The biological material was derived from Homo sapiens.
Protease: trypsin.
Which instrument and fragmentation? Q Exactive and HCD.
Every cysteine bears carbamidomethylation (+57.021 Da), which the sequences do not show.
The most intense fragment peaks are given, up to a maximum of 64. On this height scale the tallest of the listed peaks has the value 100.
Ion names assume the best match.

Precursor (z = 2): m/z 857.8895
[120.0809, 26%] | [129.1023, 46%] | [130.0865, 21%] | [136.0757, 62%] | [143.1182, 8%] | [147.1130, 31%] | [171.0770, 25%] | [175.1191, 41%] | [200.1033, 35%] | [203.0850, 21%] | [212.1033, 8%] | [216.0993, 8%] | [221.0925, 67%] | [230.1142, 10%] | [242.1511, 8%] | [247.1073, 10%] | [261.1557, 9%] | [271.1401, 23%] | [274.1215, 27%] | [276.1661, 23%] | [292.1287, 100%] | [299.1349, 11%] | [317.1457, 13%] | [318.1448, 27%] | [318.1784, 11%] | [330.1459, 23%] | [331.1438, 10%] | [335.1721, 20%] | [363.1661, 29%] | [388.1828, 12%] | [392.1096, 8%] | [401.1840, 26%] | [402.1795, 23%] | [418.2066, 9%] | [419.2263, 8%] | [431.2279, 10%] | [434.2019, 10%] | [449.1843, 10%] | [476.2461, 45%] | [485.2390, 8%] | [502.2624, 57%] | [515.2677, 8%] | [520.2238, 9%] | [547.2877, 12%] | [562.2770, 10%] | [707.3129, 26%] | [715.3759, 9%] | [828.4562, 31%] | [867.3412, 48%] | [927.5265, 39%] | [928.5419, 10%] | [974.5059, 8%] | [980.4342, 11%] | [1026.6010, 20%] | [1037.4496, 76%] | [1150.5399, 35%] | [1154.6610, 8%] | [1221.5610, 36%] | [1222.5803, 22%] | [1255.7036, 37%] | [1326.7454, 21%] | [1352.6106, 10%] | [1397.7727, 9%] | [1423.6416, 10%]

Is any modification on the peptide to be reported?
None to report.

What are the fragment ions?
147.11 = y1; 261.16 = y2; 318.18 = y3; 419.23 = y4; 476.25 = y5; 547.29 = y6; 707.31 = y7; 867.34 = y8; 980.43 = y9; 1037.45 = y10; 1150.54 = y11; 1221.56 = y12; 1352.61 = y13; 1423.64 = y14; 221.09 = b2; 292.13 = b3; 363.17 = b4; 129.10 = y1-H2O; 130.09 = y1-NH3; 203.09 = b2-H2O; 274.12 = b3-H2O; 335.17 = a4; 200.10 = internal GAA; 212.10 = internal AGT-H2O; 216.10 = internal GTG; 230.11 = internal AGT; 242.15 = internal ALG; 331.14 = internal GIC; 136.08 = Imm-Y

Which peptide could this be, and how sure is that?
YGAAMALGICCAGTGNK
Certainty: very high

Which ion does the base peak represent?
It is b3 at m/z 292.1287: the first 3 residues (YGA), charge 1+.